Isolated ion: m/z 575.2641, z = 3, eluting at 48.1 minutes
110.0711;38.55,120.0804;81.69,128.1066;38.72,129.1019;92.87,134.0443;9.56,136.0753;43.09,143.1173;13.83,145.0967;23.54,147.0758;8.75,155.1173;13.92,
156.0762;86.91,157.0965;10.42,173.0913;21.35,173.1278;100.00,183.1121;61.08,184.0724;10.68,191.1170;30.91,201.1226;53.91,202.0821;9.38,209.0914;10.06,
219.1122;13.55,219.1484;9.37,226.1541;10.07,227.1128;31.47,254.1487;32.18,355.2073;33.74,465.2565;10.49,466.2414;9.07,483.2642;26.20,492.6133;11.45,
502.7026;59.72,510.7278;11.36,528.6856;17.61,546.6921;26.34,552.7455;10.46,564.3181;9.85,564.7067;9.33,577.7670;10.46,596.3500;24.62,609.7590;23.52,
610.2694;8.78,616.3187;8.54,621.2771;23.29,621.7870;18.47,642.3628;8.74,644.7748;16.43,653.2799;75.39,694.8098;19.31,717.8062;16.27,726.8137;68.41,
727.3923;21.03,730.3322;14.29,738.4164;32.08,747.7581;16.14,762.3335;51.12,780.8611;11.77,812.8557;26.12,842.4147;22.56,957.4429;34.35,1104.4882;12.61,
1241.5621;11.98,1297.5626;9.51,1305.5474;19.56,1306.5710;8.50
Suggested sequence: VTAFSNM[Oxidation]DDMLQKAH [high]
Chemical formula: C72H114N20O25S2 | Monoisotopic mass: 1722.7705 Da | Precursor error: -0.0 ppm | Bonds covered: 14 of 14 | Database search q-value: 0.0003 | Measured neutral mass: 1722.770 Da | Residues the ladder does not order: none
Matched peaks: 110.0711 imm(H) | 120.0804 imm(F) | 145.0967 TA-CO internal | 156.0762 y1 | 173.0913 TA internal | 173.1278 a2 | 183.1121 b2-H2O | 184.0724 SN-H2O internal | 191.1170 AF-CO internal | 201.1226 b2 | 202.0821 SN internal | 219.1122 AF internal | 227.1128 y2 | 254.1487 b3-H2O | 355.2073 y3 | 465.2565 y4-H2O | 466.2414 y4-NH3 | 483.2642 y4 | 552.7455 y9(2+) | 577.7670 y10-CH4SO(2+) | 596.3500 y5 | 609.7590 y10(2+) | 621.2771 y11-CH4SO(2+) | 653.2799 y11(2+) | 694.8098 y12-CH4SO(2+) | 717.8062 y12-H2O(2+) | 726.8137 y12(2+) | 727.3923 y6 | 730.3322 y13-CH4SO(2+) | 762.3335 y13(2+) | 780.8611 y14-CH4SO(2+) | 812.8557 y14(2+) | 842.4147 y7 | 957.4429 y8 | 1104.4882 y9 | 1241.5621 y11-CH4SO | 1305.5474 y11

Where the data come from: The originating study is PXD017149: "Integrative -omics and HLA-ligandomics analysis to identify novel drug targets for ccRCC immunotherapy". The sample was sourced from Homo sapiens. Experimental condition: material: tumor tissue; clinical group: clear cell renal cell carcinoma; extract: HLA class II peptides (Tü39 and L243 immunoprecipitation). A protease was not used on the sample before the peptides were measured. The peptide ions were fragmented by HCD; the mass spectrometer was LTQ Orbitrap.